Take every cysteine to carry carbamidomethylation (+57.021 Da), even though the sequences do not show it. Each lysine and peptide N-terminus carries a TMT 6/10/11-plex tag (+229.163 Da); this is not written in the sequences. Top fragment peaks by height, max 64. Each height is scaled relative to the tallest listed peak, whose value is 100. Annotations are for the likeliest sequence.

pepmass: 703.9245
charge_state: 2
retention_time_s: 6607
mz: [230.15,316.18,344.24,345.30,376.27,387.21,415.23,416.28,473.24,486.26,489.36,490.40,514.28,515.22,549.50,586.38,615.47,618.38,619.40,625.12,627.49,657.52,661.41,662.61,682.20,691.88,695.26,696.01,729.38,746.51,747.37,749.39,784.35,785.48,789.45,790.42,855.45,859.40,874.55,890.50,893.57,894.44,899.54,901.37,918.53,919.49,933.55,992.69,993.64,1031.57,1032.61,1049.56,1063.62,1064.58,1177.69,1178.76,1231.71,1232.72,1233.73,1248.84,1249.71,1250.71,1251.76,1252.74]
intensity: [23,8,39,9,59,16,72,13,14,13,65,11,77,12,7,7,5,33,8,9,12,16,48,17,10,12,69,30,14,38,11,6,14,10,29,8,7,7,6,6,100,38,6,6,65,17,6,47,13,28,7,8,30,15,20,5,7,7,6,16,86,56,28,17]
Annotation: y1 +K at 376.27 | y2 +L at 489.36 | y3 +E at 618.38 | y4 +Q at 746.51 | y5 +F at 893.57 | y6 +V at 992.69 | y7 +A at 1063.62 | b1 +N at 344.24 | b2 +A at 415.23 | b3 +V at 514.28 | b4 +F at 661.41 | b5 +Q at 789.45 | b6 +E at 918.53 | b7 +L at 1031.57 | y4-NH3 at 729.38 | b6-NH3 at 901.37 | a1 at 316.18 | a2 at 387.21 | a3 at 486.26 | a6 at 890.50 | precursor-H2O^2 at 695.26 | b2 13C at 416.28 | y2 13C at 490.40 | b3 13C at 515.22 | y3 13C at 619.40 | b4 13C at 662.61 | y4 13C at 747.37 | b5 13C at 790.42 | y5 13C at 894.44 | b6 13C at 919.49 | y6 13C at 993.64 | b7 13C at 1032.61 | y7 13C at 1064.58
Suggested sequence: NAVFQELK
ID confidence: almost certain, 99%
Could also be: n/a
Elemental formula: C59[13C]8H109N13[15N]2O17
Theoretical neutral mass: 1405.8335 Da
Mass error: +0.7 ppm
Intensity explained: 69%
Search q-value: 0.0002
Precursor neutral mass: 1405.834 Da

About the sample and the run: Sample organism: Homo sapiens. Digestion: trypsin. The peptide ions were fragmented by CID; the mass spectrometer was Orbitrap Fusion. Fragment m/z values are accurate only to about 0.5.